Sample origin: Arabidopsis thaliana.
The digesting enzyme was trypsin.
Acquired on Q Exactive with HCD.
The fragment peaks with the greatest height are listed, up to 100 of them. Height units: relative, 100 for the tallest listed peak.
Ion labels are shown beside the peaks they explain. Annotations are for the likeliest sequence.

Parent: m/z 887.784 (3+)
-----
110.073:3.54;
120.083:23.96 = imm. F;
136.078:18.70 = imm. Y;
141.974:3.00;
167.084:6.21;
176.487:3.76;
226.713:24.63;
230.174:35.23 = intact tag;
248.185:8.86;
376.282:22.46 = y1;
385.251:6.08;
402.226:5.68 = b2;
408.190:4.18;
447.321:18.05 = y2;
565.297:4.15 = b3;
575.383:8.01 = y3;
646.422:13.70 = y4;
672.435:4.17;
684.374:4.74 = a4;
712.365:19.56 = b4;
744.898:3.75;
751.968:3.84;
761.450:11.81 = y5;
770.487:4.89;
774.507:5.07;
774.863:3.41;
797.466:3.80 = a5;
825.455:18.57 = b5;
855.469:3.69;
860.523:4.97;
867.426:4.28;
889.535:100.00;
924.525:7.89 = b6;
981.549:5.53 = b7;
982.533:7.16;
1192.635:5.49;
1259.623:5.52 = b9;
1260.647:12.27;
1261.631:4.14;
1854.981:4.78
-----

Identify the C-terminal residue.
K, lysine.

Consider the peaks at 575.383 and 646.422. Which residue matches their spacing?
For a gap of 71.039, the match is alanine (A), with residue mass 71.037.

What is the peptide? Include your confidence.
(tmt)-GDYFLVGYDFPSYM(ox)DAQAK(tmt) (secure)

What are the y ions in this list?
y1, y2, y3, y4 and y5.